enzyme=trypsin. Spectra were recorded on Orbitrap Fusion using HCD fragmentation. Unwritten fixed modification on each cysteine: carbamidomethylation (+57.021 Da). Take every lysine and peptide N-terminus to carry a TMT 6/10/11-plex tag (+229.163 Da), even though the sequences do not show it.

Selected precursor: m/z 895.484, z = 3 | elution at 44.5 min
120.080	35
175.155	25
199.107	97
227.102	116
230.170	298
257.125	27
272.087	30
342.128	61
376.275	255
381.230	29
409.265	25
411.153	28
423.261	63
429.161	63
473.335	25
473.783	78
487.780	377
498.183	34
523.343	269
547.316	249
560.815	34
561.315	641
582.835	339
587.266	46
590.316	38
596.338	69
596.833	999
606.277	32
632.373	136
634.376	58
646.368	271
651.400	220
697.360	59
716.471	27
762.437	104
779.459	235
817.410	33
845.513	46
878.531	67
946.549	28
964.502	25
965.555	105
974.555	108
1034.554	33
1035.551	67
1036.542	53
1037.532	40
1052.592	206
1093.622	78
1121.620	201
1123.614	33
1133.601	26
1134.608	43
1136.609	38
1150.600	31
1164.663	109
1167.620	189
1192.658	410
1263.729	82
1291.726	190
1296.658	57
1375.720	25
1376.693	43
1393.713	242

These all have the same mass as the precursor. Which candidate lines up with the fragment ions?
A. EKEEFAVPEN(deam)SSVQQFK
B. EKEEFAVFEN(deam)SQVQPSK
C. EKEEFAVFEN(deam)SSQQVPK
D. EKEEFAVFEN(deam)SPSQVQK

Best fit: A
Totals of matched b and y ions: 22 for A, 14 for B, 15 for C and 14 for D.

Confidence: 0.98
Explained peaks: {"120.080": "imm(F)", "199.107": "int PE-28", "227.102": "int PE", "230.170": "whole tag", "257.125": "int QQ", "342.128": "int PEN(deam)", "376.275": "y1", "423.261": "b3(2+)", "429.161": "int PEN(deam)S", "487.780": "b4(2+)", "523.343": "y2", "561.315": "b5(2+)", "596.833": "b6(2+)", "634.376": "y3-17", "646.368": "b7(2+)", "651.400": "y3", "697.360": "y10(2+)", "716.471": "b2", "762.437": "y4-17", "779.459": "y4", "845.513": "b3", "878.531": "y5", "965.555": "y6", "974.555": "b4", "1052.592": "y7", "1093.622": "a5", "1121.620": "b5", "1150.600": "y8-17", "1164.663": "a6", "1167.620": "y8", "1192.658": "b6", "1263.729": "a7", "1291.726": "b7", "1296.658": "y9", "1376.693": "y10-17", "1393.713": "y10"}